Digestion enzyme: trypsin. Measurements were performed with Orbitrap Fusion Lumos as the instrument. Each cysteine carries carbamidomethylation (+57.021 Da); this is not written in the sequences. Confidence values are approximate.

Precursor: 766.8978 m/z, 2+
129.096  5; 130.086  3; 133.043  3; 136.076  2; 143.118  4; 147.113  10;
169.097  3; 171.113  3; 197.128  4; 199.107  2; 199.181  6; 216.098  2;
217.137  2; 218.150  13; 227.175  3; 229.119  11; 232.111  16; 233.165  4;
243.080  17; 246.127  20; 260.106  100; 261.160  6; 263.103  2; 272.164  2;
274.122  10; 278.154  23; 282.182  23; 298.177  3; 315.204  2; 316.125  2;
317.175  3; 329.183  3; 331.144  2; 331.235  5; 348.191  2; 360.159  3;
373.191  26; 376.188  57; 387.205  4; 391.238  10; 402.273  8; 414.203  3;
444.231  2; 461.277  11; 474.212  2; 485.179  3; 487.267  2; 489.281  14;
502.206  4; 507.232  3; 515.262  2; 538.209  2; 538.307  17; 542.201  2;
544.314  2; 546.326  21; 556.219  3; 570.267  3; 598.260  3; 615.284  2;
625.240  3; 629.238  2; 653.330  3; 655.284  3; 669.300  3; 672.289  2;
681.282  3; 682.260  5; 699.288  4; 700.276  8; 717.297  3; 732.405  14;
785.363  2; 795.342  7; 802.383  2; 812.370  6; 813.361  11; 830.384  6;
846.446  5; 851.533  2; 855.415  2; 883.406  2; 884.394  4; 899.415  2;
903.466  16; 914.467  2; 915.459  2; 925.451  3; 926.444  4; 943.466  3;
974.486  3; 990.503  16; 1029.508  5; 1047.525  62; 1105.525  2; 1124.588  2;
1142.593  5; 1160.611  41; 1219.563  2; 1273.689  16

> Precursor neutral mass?
First m/z − 1.00728, then × 2: 1531.781 Da.

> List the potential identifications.
VCILGSGNWGSAIAK
Confidence: 99%

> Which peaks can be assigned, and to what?
147.113 is y1, 218.150 is y2, 331.235 is y3, 402.273 is y4, 546.326 is y6, 732.405 is y7, 846.446 is y8, 903.466 is y9, 990.503 is y10, 1047.525 is y11, 1160.611 is y12, 1273.689 is y13, 260.106 is b2, 373.191 is b3, 130.086 is y1-NH3, 1029.508 is y11-H2O, 515.262 is y11-H2O^2, 1142.593 is y12-H2O, 232.111 is a2, 143.118 is internal LG-CO, 171.113 is internal LG, 199.181 is internal IL-CO, 216.098 is internal GSA, 227.175 is internal IL, 246.127 is internal CI-CO, 274.122 is internal CI, 316.125 is internal GSGN, 329.183 is internal GSAI, 387.205 is internal CIL, 444.231 is internal CILG, 133.043 is imm(C(cam))

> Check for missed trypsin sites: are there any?
No missed cleavages.

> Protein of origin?
glycerol-3-phosphate dehydrogenase (NAD(+)) (g.23977, A0A1B6F279, Cuerna arida), residues 28 to 42.

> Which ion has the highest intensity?
The m/z 260.106 peak is b2, meaning the first 2 residues (VC), charge 1+.

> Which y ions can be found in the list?
y1, y2, y3, y4, y6, y7, y8, y9, y10, y11, y12 and y13.